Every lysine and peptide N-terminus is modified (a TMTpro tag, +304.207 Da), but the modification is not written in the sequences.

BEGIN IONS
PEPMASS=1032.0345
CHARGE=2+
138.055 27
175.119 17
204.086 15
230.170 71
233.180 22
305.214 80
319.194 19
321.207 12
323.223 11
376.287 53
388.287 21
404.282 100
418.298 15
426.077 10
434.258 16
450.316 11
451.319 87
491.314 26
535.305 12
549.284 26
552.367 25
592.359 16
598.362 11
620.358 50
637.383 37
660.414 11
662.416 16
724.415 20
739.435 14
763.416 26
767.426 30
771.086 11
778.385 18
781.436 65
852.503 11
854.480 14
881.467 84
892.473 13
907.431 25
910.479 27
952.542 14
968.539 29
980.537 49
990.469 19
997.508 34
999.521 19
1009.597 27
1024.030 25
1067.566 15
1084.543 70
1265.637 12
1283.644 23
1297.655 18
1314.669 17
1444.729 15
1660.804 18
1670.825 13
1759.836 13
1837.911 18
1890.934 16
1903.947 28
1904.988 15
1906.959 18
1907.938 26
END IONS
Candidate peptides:
- EDTQEM(ox)PFNVTK - 90%
PTMs: oxidation on M6
Elemental formula: C77[13C]14H145N17[15N]4O30S
Theoretical neutral mass: 2062.0538 Da
Mass error: +0.3 ppm
Intensity explained: 19%
Cleavages seen: 7 of 11
Source protein: NK13 (Serpinb6b, O08804)
Protein positions: 182-193
Organism: Mus musculus
Measured neutral mass: 2062.054 Da
Order not shown by the fragments: T3-Q4, P7-V10
Ion assignments: 305.214 [intact tag], 434.258 [b_1], 451.319 [y_1], 549.284 [b_2], 552.367 [y_2], 778.385 [b_4], 907.431 [b_5], 990.469 [b_6-CH4SO], 1009.597 [y_6]

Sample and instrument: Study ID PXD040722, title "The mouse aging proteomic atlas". The sample was obtained from Mus musculus. Recorded for this sample: strain: C57BL/6J; genotype: wild type; mixed in run: ages 6, 15, 24 and 30 months. Protein digestion was performed with trypsin. Acquisition was done on Orbitrap Fusion Lumos.